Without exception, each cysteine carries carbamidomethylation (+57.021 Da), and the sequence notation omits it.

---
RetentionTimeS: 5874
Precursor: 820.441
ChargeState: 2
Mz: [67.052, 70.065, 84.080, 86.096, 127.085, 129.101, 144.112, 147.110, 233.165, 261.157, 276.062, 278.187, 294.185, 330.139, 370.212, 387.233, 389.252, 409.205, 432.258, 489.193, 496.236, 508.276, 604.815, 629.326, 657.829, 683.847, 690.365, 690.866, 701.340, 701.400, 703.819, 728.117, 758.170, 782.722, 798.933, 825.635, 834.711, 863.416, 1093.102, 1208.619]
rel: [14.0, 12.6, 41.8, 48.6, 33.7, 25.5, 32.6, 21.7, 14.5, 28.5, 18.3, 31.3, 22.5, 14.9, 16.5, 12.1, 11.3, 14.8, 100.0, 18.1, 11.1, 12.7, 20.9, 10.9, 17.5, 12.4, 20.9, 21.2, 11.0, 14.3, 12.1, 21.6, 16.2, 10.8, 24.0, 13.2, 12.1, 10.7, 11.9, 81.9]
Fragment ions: 294.185 is y2 +FK; 409.205 is y3 +D; 508.276 is y4 +V; 1208.619 is y10; 604.815 is y10^2; 690.365 is y11^2 +K(+43.01); 261.157 is b2 +LF; 432.258 is b3 +K(+43.01); 129.101 is y1-H2O; 233.165 is a2; 70.065 is imm P; 84.080 is imm K-NH3; 86.096 is imm L/I; 690.866 is y11^2+i
Candidate sequences:
- LFK(+43.01)PFDELVVDFK (low, 40%)

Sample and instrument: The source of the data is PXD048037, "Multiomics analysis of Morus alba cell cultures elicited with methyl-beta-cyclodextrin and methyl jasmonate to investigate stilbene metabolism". The sample material stems from Morus alba. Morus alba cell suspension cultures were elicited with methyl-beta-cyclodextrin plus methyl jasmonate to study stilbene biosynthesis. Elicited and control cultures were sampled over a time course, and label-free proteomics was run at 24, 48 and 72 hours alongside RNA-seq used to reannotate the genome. Sample conditions: material: suspension culture cells; extract: total protein, phenol extraction, tryptic digest. Protein digestion was performed with trypsin. Spectra from 6550 iFunnel Q-TOF LC/MS, fragmentation method CID.